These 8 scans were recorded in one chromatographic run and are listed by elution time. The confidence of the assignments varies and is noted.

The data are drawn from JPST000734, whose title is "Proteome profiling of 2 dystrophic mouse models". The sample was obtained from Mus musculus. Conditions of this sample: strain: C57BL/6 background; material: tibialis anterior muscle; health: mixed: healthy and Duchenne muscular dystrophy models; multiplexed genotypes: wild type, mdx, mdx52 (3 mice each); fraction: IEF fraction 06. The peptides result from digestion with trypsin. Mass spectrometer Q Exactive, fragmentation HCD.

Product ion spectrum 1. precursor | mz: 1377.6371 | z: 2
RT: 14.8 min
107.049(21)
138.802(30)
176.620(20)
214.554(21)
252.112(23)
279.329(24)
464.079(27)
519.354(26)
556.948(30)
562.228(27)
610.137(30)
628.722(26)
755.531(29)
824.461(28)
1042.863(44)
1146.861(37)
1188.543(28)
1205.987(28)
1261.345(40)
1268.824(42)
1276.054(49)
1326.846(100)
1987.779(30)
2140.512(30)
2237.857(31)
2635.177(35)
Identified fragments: no assignments
Leading candidate: unassigned
Precursor neutral mass: 2753.260 Da

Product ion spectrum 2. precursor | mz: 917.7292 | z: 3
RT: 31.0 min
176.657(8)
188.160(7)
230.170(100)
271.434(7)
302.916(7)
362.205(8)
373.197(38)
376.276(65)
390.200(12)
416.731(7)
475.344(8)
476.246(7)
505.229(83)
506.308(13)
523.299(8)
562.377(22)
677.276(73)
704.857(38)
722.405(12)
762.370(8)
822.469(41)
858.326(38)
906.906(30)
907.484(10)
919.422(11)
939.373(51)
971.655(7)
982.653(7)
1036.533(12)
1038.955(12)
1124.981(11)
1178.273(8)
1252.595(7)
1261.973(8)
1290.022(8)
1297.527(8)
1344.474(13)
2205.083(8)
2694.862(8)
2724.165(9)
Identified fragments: 376.276 is y1 | 475.344 is y2 | 562.377 is y3 | 722.405 is y4 | 907.484 is y6 | 1036.533 is y7 | 1252.595 is y9 | 704.857 is y10(2+) | 762.370 is y11(2+) | 906.906 is y13(2+) | 390.200 is b1 | 505.229 is b2 | 677.276 is b4 | 939.373 is b6 | 858.326 is b12(2+) | 362.205 is a1 | 230.170 is cleaved tag
Leading candidate: [TMT6plex]-C[Carbamidomethyl]DGDFDC[Carbamidomethyl]EDRTDEANC[Carbamidomethyl]SVK[TMT6plex] [confident]
Calculated mass: 2750.1624 Da
Error: +1.2 ppm
Share of listed intensity explained: 69%
From protein: Basement membrane-specific heparan sulfate proteoglycan core protein (Hspg2, Q05793)
Species: Mus musculus
Precursor neutral mass: 2750.166 Da

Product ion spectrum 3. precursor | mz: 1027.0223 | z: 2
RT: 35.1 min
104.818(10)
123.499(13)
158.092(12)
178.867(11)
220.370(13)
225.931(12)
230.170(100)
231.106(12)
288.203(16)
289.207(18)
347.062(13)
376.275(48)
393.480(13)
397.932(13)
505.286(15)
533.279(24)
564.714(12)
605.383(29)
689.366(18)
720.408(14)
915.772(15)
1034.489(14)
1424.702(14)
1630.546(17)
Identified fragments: 376.275 is y1 | 605.383 is y3 | 720.408 is y4 | 533.279 is b3 | 689.366 is b5 | 1034.489 is b8 | 289.207 is a1 | 505.286 is a3 | 230.170 is cleaved tag
Leading candidate: [TMT6plex]-SSEVGTDEALDDTQK[TMT6plex] [probable]
Calculated mass: 2052.0265 Da
Error: +1.7 ppm
Share of listed intensity explained: 59%
From protein: STE20-like serine/threonine-protein kinase (Slk, O54988)
Species: Mus musculus
Precursor neutral mass: 2052.030 Da

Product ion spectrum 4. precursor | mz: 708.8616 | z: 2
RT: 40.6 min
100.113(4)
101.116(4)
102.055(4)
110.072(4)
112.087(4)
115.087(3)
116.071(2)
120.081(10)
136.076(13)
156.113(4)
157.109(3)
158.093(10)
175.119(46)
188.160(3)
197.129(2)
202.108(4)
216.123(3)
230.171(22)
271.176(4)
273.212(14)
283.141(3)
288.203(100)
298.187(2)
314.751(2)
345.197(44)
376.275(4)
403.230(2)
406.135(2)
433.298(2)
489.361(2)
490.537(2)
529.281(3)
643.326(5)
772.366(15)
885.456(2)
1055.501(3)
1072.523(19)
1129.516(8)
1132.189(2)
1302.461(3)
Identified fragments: 175.119 is y1 | 288.203 is y2 | 403.230 is y3 | 1072.523 is y9 | 345.197 is b1 | 529.281 is b3 | 643.326 is b4 | 772.366 is b5 | 885.456 is b6 | 1129.516 is b8 | 157.109 is y1-H2O | 158.093 is y1-NH3 | 271.176 is y2-NH3 | 1055.501 is y9-NH3 | 102.055 is imm(E) | 112.087 is imm(R-NH3) | 230.171 is cleaved tag
Leading candidate: [TMT6plex]-DPSNELEDLR [confident]
Calculated mass: 1415.7095 Da
Error: -0.6 ppm
Share of listed intensity explained: 75%
From protein: Nesprin-3 (Syne3, Q4FZC9)
Species: Mus musculus
Precursor neutral mass: 1415.709 Da

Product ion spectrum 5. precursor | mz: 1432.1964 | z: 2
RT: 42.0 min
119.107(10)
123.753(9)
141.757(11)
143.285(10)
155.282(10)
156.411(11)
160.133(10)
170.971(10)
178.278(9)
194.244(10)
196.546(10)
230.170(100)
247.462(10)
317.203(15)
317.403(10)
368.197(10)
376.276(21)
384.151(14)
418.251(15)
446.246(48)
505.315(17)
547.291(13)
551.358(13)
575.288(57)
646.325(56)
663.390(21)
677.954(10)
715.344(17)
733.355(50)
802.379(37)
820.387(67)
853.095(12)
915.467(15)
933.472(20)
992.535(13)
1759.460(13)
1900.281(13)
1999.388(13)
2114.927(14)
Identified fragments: 376.276 is y1 | 505.315 is y2 | 663.390 is y4 | 317.203 is b1 | 446.246 is b2 | 575.288 is b3 | 646.325 is b4 | 733.355 is b5 | 820.387 is b6 | 933.472 is b7 | 715.344 is b5-H2O | 802.379 is b6-H2O | 915.467 is b7-H2O | 418.251 is a2 | 547.291 is a3 | 384.151 is internal PNGD | 230.170 is cleaved tag
Leading candidate: [TMT6plex]-SEEASSLPNGDVAGEAEGAAEGTEK[TMT6plex] [probable]
Calculated mass: 2862.3772 Da
Error: +0.3 ppm
Share of listed intensity explained: 71%
From protein: SH3 domain-binding glutamic acid-rich protein (Sh3bgr, Q9WUZ7)
Species: Mus musculus
Precursor neutral mass: 2862.378 Da

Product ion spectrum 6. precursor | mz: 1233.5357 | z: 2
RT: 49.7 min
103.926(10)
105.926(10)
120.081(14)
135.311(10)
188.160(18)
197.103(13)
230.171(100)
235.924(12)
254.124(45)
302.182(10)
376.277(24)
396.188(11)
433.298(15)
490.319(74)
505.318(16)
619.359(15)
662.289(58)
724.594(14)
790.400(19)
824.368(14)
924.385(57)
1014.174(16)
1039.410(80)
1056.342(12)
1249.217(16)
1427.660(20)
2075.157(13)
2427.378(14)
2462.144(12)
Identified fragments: 376.277 is y1 | 433.298 is y2 | 490.319 is y3 | 619.359 is y4 | 1427.660 is y12 | 662.289 is b6 | 924.385 is b8 | 1039.410 is b9 | 120.081 is imm(F) | 230.171 is cleaved tag
Leading candidate: [Acetyl]-SGGRFDFDDGGAYC[Carbamidomethyl]GGWEGGK[TMT6plex] [probable]
Calculated mass: 2465.0545 Da
Error: +0.9 ppm
Share of listed intensity explained: 62%
From protein: Junctophilin-2 (Jph2, Q9ET78)
Species: Mus musculus
Precursor neutral mass: 2465.057 Da

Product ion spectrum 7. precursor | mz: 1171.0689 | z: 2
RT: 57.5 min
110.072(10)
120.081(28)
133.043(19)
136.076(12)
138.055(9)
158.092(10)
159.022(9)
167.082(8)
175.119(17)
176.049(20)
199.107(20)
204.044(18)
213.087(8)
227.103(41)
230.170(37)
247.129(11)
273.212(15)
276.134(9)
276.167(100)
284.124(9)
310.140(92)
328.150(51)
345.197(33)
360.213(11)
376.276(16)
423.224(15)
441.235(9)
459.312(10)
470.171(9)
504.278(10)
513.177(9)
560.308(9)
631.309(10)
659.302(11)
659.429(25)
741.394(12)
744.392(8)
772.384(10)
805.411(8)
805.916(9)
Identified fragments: 175.119 is y1 | 276.167 is y2 | 504.278 is y4 | 345.197 is b1 | 659.302 is b4 | 772.384 is b5 | 158.092 is y1-NH3 | 631.309 is a4 | 744.392 is a5 | 120.081 is imm(F) | 133.043 is imm(C(cam)) | 136.076 is imm(Y) | 230.170 is cleaved tag
Leading candidate: [TMT6plex]-DGPC[Carbamidomethyl]IYNNLEFGIDLDTR [probable]
Calculated mass: 2340.1259 Da
Error: -1.1 ppm
Share of listed intensity explained: 39%
From protein: ATP-binding cassette sub-family F member 2 (Abcf2, Q99LE6)
Species: Mus musculus
Precursor neutral mass: 2340.123 Da

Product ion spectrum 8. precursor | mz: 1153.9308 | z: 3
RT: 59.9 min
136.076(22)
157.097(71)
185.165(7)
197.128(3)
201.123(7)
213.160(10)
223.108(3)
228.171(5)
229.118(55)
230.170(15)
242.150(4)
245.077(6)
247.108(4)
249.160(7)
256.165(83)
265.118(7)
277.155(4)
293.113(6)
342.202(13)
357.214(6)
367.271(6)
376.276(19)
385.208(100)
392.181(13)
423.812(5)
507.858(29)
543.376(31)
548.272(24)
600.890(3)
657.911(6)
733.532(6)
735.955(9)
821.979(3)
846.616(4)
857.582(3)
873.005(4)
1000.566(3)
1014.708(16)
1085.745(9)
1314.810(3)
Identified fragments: no assignments
Leading candidate: no confident match
Precursor neutral mass: 3458.771 Da